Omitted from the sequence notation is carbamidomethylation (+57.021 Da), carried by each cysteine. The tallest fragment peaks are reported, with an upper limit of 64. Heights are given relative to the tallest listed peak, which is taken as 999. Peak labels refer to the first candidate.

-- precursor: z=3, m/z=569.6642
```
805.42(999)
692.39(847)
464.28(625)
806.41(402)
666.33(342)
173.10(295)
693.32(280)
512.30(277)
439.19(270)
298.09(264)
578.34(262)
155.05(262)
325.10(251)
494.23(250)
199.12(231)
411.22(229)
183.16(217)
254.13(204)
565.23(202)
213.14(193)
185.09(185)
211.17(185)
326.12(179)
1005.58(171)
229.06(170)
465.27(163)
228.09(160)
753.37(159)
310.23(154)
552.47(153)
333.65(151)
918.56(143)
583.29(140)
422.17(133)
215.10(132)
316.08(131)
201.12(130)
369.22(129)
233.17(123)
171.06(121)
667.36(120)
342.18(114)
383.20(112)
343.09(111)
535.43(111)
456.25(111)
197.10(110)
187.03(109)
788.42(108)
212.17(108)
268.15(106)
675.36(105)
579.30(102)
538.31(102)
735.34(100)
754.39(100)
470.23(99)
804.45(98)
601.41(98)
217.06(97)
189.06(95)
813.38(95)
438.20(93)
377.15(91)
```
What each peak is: {"y1 +K(+8)": 155.05, "y2 +V": 254.13, "y4 +PI": 464.28, "y5 +N": 578.34, "y6 +N": 692.39, "y7 +L": 805.42, "y8 +I": 918.56, "y9 +S": 1005.58, "b2 +ES": 217.06, "b3 +V": 316.08, "b11²⁺": 565.23, "y6-NH3": 675.36, "y7-NH3": 788.42, "b3-H2O": 298.09, "b4-H2O": 411.22, "b6-H2O": 583.29, "a2": 189.06, "y4 isotope": 465.27, "y5 isotope": 579.30, "y6 isotope": 693.32, "y7 isotope": 806.41}
Leading candidate: ESVLTATSILNNPIVK(+8) [99%]
Modified residues: a heavy SILAC label on K16 | Elemental formula: C69[13C]6H131N17[15N]2O25 | Theoretical neutral mass: 1705.9705 Da | Mass error: +0.1 ppm | Matched intensity: 47% | From protein: DBIRD complex subunit ZNF326 (ZNF326, Q5BKZ1) | Organism: Homo sapiens | Residues the ladder does not order: E1-S2, L4-T7, P13-I14

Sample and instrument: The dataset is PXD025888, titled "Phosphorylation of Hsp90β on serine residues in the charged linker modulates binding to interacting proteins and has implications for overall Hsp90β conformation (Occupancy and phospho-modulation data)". Species sampled: Homo sapiens. Recorded on Orbitrap Fusion. The fragment scans are low resolution (about ±0.5 m/z).